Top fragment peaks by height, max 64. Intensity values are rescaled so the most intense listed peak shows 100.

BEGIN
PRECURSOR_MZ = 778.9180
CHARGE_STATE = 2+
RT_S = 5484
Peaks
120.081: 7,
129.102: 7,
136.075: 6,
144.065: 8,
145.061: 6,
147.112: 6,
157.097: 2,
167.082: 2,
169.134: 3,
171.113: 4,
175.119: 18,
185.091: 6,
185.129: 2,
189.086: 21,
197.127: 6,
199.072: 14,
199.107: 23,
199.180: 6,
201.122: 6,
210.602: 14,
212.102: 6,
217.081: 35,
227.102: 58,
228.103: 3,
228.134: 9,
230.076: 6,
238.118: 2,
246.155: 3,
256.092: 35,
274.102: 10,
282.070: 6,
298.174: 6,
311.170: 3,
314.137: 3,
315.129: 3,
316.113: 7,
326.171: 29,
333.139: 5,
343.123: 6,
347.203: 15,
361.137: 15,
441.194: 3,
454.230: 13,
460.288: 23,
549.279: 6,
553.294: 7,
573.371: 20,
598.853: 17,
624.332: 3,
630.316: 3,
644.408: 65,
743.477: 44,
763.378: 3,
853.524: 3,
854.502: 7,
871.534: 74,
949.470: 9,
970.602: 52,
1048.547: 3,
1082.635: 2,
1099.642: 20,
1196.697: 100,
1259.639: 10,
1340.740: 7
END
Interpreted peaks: 145.061 GS internal, 157.097 SP-CO internal, 167.082 SP-H2O internal, 171.113 VA internal, 175.119 y_1+, 185.091 SP internal, 185.129 AI internal, 189.086 a_2+, 199.072 b_2-H2O+, 199.107 PE-CO internal, 217.081 b_2+, 227.102 PE internal, 228.103 PE internal isotope, 228.134 VQ internal, 246.155 y_2+, 256.092 b_3-H2O+, 274.102 b_3+, 326.171 PEV internal, 333.139 a_4+, 343.123 b_4-H2O+, 347.203 y_3+, 361.137 b_4+, 454.230 PEVQ internal, 460.288 y_4+, 553.294 PEVQV internal, 573.371 y_5+, 598.853 y_11++, 624.332 PEVQVA internal, 644.408 y_6+, 743.477 y_7+, 853.524 y_8-H2O+, 854.502 y_8-NH3+, 871.534 y_8+, 970.602 y_9+, 1099.642 y_10+, 1196.697 y_11+, 1340.740 y_13+
Possible identities: {"DTGSPEVQVAILTAR": "99%"}
Modified residues: none
Backbone bonds with an ion: 13 of 14
Residues the ladder does not order: D1-T2

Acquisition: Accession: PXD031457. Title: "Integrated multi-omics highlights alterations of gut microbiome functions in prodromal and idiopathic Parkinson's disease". Experimental condition: organism: human gut metagenome; material: feces; clinical group: idiopathic REM sleep behaviour disorder. Digestion protease: trypsin. Acquisition instrument: Q Exactive HF.